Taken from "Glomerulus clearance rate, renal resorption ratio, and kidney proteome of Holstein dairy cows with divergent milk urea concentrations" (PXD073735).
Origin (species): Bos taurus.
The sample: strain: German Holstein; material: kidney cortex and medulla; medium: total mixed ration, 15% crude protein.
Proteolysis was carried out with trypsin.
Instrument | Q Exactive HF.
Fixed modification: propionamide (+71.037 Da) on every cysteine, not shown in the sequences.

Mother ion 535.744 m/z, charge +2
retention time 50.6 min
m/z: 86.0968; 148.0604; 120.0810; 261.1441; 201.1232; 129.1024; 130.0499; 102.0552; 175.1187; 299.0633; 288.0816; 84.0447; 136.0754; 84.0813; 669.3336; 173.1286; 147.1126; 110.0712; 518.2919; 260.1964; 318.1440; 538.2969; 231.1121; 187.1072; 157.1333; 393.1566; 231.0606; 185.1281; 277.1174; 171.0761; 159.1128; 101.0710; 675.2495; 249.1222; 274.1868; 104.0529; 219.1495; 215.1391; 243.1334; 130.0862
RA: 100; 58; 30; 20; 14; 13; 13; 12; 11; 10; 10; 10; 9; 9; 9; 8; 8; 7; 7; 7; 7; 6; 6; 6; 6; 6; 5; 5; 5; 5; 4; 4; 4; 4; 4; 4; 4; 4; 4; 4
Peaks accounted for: y1 +E (148.0604) | y2 +L (261.1441) | b2 +VS (187.1072) | y1-H2O (130.0499) | y2-H2O (243.1334) | a2 (159.1128) | AL-CO internal (157.1333) | AL internal (185.1281) | CFA internal (393.1566) | imm(E-H2O) (84.0447) | imm(L/I) (86.0968) | imm(E) (102.0552) | imm(F) (120.0810)
Hits:
#1 VSSGSCFALE (confidence 90%)
Modifications: only the fixed ones | Molecular formula: C45H71N11O17S | Calculated monoisotopic mass: 1069.4750 Da | Bonds covered: 3 of 9 | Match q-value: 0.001 | Species: Bos taurus